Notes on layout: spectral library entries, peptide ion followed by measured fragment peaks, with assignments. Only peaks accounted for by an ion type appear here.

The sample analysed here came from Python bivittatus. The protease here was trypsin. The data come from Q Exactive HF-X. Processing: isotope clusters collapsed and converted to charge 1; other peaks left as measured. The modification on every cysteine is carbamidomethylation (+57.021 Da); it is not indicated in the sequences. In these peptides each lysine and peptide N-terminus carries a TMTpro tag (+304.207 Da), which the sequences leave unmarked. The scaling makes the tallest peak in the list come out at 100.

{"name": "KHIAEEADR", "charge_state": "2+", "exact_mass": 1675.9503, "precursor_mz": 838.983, "peaks": [[175.119, 11, "y1"], [361.183, 3, "y3"], [490.225, 3, "y4"], [658.895, 1, "b6^2+"], [690.306, 2, "y6"], [737.518, 3, "b1"], [751.927, 1, "b8^2+"], [874.577, 2, "b2"], [940.445, 2, "y8"], [987.657, 1, "b3"], [1187.737, 1, "b5"], [1316.782, 2, "b6"], [1502.836, 8, "b8"], [1676.956, 100, "parent"]]}
How sure: confident, 99%